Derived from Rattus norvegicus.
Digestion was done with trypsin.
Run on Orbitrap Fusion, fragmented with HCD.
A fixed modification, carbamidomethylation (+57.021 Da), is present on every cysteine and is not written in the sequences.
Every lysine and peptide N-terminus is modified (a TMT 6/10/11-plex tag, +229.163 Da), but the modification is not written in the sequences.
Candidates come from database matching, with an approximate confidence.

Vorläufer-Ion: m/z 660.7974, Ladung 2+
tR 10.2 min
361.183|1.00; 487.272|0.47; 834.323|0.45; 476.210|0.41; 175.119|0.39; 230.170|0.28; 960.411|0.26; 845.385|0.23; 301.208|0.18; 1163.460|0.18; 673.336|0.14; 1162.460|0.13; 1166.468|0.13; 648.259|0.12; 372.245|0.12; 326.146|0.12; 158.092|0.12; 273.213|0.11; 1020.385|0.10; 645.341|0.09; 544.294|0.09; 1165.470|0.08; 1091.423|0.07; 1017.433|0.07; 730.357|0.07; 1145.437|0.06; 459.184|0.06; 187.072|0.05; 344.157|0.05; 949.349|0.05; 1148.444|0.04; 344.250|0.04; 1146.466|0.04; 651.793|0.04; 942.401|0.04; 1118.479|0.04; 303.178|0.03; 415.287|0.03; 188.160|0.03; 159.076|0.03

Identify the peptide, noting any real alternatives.
* AADGEGDDGER (almost certain)

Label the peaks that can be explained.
[(158.092, "y1-17"), (159.076, "internal AD-28"), (175.119, "y1"), (187.072, "internal AD"), (230.170, "cleaved tag"), (273.213, "a1"), (301.208, "b1"), (344.157, "y3-17"), (344.250, "a2"), (361.183, "y3"), (372.245, "b2"), (459.184, "y4-17"), (476.210, "y4"), (487.272, "b3"), (544.294, "b4"), (645.341, "a5"), (648.259, "y6"), (651.793, "precursor-18(2+)"), (673.336, "b5"), (730.357, "b6"), (834.323, "y8"), (845.385, "b7"), (942.401, "b8-18"), (949.349, "y9"), (960.411, "b8"), (1017.433, "b9"), (1020.385, "y10"), (1118.479, "a10"), (1146.466, "b10")]

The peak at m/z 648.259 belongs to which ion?
m/z 648.259 represents y6, namely the last 6 residues (GDDGER), charge 1+.

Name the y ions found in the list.
y1, y3, y4, y6, y8, y9 and y10.

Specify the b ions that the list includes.
b1, b2, b3, b4, b5, b6, b7, b8, b9 and b10.

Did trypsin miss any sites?
None were missed.